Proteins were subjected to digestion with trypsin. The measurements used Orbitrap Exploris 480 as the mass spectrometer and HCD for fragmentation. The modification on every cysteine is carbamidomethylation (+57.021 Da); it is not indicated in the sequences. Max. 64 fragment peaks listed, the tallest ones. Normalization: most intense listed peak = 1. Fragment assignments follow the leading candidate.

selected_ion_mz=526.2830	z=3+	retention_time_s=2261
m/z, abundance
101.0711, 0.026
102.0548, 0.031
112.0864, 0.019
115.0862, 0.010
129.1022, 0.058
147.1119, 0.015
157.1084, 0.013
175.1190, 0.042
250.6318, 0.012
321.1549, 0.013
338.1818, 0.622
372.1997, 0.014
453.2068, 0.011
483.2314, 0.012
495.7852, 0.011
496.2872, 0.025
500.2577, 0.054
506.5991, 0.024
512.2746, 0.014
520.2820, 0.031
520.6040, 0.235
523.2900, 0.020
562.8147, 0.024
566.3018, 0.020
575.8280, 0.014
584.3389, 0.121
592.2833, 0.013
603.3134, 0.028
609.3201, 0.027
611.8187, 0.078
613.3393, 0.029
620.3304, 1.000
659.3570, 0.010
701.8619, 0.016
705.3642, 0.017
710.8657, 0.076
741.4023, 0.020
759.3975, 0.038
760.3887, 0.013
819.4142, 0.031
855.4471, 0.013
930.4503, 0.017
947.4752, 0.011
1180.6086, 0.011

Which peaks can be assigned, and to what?
175.1190 y1 +R | 338.1818 y2 +Y | 453.2068 y3 +D | 603.3134 y9++ | 710.8657 y11++ +SQ | 372.1997 b3 +RSQ | 500.2577 b4 +Q | 250.6318 b4++ | 613.3393 b5 +L | 741.4023 b6 +Q | 855.4471 b7 +N | 562.8147 b9++ +LR | 620.3304 b10++ +D | 701.8619 b11++ +Y | 157.1084 y1-H2O | 321.1549 y2-NH3 | 592.2833 y4-NH3 | 705.3642 y5-NH3 | 819.4142 y6-NH3 | 947.4752 y7-NH3 | 483.2314 b4-NH3 | 611.8187 b10-NH3++ | 520.2820 precursor-H2O+++ | 520.6040 precursor-NH3+++ | 101.0711 Q immonium | 112.0864 R-NH3 immonium

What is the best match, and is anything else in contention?
RSQQLQNLRDYR (confidence 0.99)

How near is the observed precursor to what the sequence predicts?
Using the theoretical m/z of 526.2816, one obtains an error of +2.7 ppm.

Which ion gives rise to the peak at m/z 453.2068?
Assignment for m/z 453.2068: y3, i.e. the last 3 residues (DYR), charge 1+.

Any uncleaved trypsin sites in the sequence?
It contains 2, located after R1 and R9.